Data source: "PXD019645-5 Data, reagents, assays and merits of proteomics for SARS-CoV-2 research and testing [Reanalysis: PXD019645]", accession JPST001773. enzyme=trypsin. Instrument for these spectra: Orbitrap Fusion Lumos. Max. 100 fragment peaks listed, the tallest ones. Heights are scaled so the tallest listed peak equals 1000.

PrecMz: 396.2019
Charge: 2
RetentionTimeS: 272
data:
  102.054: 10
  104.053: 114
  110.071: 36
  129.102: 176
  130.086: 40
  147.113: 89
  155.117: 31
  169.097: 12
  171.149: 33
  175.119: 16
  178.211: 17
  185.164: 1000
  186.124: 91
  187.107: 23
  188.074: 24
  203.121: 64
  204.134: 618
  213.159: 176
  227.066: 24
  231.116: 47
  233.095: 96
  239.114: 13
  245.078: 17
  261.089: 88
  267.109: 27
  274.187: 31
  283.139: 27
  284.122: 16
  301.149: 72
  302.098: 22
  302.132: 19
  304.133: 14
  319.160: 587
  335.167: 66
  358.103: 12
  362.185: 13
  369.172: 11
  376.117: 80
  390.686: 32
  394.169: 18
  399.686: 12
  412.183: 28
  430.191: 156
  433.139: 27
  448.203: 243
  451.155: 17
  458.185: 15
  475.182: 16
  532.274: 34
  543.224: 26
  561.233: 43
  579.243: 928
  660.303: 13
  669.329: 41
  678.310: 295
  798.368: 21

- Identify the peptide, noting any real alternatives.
  LVMEDGK, 0.99

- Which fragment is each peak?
  E immonium = 102.054, M immonium = 104.053, y1-H2O = 129.102, y1-NH3 = 130.086, y1 = 147.113, a2 = 185.164, y2-H2O = 186.124, y2-NH3 = 187.107, int. VM-CO = 203.121, y2 = 204.134, b2 = 213.159, int. ED-H2O = 227.066, int. VM = 231.116, int. ME-CO = 233.095, int. ED = 245.078, int. ME = 261.089, y3-H2O = 301.149, int. EDG = 302.098, y3-NH3 = 302.132, y3 = 319.160, int. MED-H2O = 358.103, int. MED = 376.117, y4-H2O = 430.191, int. MEDG = 433.139, y4 = 448.203, int. VMED = 475.182, y5-H2O = 561.233, y5 = 579.243, y6-H2O = 660.303, y6 = 678.310

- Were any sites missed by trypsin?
  No.

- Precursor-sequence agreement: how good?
  The calculated m/z equals 396.2020; accordingly, the error equals -0.3 ppm.

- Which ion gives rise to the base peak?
  For m/z 185.164, the assignment is a2: the first 2 residues (LV), charge 1+, minus CO.